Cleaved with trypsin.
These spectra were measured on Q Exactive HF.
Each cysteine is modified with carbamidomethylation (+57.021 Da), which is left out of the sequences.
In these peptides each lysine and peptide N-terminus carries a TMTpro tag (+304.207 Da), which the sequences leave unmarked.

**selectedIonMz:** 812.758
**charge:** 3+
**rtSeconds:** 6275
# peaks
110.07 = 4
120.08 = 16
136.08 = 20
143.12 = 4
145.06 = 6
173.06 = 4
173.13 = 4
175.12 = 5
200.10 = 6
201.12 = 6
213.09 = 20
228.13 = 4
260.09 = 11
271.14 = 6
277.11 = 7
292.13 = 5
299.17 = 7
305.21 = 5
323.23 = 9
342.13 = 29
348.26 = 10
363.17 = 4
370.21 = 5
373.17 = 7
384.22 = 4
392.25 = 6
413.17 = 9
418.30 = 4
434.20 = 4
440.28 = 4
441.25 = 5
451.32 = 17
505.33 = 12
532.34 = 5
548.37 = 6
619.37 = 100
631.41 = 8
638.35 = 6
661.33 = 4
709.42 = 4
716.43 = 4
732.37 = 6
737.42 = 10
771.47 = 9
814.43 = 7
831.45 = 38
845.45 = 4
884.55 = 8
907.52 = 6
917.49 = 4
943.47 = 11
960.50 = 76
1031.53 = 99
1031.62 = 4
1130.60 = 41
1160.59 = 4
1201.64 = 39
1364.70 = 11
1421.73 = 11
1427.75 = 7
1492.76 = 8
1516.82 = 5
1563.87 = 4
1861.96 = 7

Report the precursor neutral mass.
2435.252 Da, found by subtracting 1.00728 from the m/z and multiplying the difference by 3.

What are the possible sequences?
SINPDEAVAYGAAVQAAILSGD [99%]

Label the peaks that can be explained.
b3 = 619.37 | b7 = 1031.53 | b6 = 960.50 | b8 = 1130.60 | b9 = 1201.64 | b5 = 831.45 | int PDE = 342.13 | Imm-Y = 136.08 | int PD = 213.09 | b2 = 505.33 | b6-NH3 = 943.47 | y3-H2O = 260.09 | b10 = 1364.70 | b11 = 1421.73 | int PDEA = 413.17 | b12 = 1492.76 | int AVQ = 299.17 | y4-H2O = 373.17 | b16 = 1861.96 | b5-NH3 = 814.43 | int LS = 201.12 | b1 = 392.25 | int SG = 145.06 | int QAA = 271.14 | int QA = 200.10 | int AAVQ = 370.21 | tag ion = 305.21 | int AYG = 292.13 | y2-H2O = 173.06 | int IN = 228.13 | int LS-CO = 173.13 | int QAAI = 384.22 | int AYGA = 363.17 | b4 = 716.43

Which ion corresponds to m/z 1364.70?
The signal at m/z 1364.70 corresponds to b10, namely the first 10 residues (SINPDEAVAY), charge 1+.

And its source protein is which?
Heat shock cognate 71 kDa protein (Hspa8, P63018), residues 362 to 383; the same sequence is also encoded elsewhere (other genes: 5).